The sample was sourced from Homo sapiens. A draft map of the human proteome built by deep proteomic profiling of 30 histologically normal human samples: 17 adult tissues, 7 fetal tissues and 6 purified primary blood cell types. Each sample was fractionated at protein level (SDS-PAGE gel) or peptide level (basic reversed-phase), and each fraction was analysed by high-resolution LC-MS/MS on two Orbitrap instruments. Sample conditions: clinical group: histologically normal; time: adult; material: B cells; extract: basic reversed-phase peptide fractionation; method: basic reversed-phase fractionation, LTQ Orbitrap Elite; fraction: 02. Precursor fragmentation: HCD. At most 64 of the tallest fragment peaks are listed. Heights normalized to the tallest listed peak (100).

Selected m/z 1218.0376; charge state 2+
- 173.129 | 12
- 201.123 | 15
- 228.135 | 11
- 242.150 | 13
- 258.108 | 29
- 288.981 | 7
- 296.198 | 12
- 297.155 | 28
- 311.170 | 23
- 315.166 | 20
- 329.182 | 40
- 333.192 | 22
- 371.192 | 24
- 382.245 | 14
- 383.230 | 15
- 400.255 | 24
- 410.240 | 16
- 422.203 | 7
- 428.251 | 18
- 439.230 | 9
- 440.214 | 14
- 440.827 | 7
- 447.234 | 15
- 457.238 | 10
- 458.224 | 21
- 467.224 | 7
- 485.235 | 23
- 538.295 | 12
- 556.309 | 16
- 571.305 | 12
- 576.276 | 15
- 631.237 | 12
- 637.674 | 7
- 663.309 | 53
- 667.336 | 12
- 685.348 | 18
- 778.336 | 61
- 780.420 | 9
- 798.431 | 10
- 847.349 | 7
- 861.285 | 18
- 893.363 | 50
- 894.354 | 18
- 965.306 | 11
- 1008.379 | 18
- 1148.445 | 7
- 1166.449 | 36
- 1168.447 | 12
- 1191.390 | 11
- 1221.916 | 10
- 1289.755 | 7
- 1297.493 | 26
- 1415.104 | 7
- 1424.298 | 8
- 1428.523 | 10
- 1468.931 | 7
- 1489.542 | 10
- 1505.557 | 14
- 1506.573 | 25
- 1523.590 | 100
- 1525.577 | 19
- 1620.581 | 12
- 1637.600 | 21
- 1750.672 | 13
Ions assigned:
m/z 173.129: SL-28 internal
m/z 201.123: SL internal
m/z 228.135: b3
m/z 242.150: LQ internal
m/z 258.108: QE internal
m/z 297.155: b4-18
m/z 311.170: SLQ-18 internal
m/z 315.166: b4
m/z 329.182: SLQ internal
m/z 333.192: y2
m/z 371.192: LQE internal
m/z 400.255: a5
m/z 410.240: b5-18
m/z 428.251: b5
m/z 447.234: y3
m/z 458.224: SLQE internal
m/z 485.235: QELN internal
m/z 538.295: b6-18
m/z 556.309: b6
m/z 576.276: y4
m/z 631.237: PEMGTD internal
m/z 663.309: y5
m/z 667.336: b7-18
m/z 685.348: b7
m/z 778.336: y6
m/z 780.420: b8-18
m/z 798.431: b8
m/z 893.363: y7
m/z 1008.379: y8
m/z 1148.445: y10-18
m/z 1166.449: y10
m/z 1297.493: y11
m/z 1506.573: y13-17
m/z 1523.590: y13
Sequence: AGVSLQELNPEMGTDN[+0.9840]DSENWK
P(correct): 99%
Other candidates: -
Chemical formula: C101H155N27O41S
Theoretical neutral mass: 2434.0594 Da
Mass error: +0.5 ppm
Measured neutral mass: 2434.061 Da
Residues the ladder does not order: A1-V3, P10-E11, G13-T14, W21-K22